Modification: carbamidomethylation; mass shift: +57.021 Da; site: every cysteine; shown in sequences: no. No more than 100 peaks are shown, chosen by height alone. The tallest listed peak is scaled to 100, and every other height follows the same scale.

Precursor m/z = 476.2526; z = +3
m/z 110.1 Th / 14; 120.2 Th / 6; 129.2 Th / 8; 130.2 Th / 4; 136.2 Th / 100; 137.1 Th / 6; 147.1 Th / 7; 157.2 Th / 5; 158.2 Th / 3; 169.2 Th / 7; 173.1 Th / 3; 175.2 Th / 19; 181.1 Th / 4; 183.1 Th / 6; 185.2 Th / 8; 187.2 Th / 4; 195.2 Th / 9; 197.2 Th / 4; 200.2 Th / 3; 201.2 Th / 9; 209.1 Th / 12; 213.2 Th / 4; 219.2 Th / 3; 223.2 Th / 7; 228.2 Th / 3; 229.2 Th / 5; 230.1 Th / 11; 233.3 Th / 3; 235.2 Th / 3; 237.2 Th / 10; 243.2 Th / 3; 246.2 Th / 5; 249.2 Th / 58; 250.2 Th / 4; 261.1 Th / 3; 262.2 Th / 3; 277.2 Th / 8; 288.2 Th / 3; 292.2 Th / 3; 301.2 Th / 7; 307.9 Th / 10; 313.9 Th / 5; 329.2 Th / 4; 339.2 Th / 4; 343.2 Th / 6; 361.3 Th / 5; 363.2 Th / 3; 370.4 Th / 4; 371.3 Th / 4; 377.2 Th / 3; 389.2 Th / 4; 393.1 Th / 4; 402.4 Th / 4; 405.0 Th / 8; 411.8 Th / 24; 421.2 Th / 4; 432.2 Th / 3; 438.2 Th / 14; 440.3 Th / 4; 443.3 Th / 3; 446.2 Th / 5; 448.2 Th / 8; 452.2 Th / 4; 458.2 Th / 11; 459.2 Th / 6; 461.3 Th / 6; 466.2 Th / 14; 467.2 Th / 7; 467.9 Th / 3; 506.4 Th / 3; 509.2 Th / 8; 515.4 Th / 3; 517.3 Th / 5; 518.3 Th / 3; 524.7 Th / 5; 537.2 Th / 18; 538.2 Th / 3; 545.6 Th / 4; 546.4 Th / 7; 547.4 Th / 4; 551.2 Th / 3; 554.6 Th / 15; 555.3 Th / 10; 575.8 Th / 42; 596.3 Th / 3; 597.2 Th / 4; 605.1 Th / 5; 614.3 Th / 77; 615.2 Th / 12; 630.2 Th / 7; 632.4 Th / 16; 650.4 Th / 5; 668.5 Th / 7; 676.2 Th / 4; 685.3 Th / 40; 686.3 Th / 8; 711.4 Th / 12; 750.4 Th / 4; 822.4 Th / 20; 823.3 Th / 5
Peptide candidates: {"YLGGDVHAPAGTLR": "99%"}
Modifications: none
Monoisotopic mass: 1425.7365 Da
Error: -0.3 ppm
Residues whose order the peaks leave open: G3-V6
Annotated peaks: 110.1 (H immonium) | 136.2 (Y immonium) | 175.2 (y1) | 195.2 (y3²⁺) | 249.2 (a2) | 277.2 (b2) | 288.2 (y2) | 307.9 (y9³⁺ or y6²⁺) | 389.2 (y3) | 411.8 (y8²⁺) | 446.2 (y4) | 517.3 (y5) | 575.8 (y12²⁺) | 614.3 (y6) | 615.2 (y6 isotope) | 632.4 (y13²⁺) | 685.3 (y7) | 686.3 (y7 isotope) | 822.4 (y8) | 823.3 (y8 isotope)

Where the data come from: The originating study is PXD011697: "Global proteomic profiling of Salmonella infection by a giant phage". Species sampled: Salmonella phage SPN3US. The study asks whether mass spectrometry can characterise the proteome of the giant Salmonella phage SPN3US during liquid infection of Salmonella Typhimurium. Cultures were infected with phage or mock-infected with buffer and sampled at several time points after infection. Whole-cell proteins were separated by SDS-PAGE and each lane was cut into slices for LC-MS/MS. Peptides were produced with trypsin as the protease. Spectra from Orbitrap Fusion Lumos. Fragment m/z values are accurate only to about 0.5.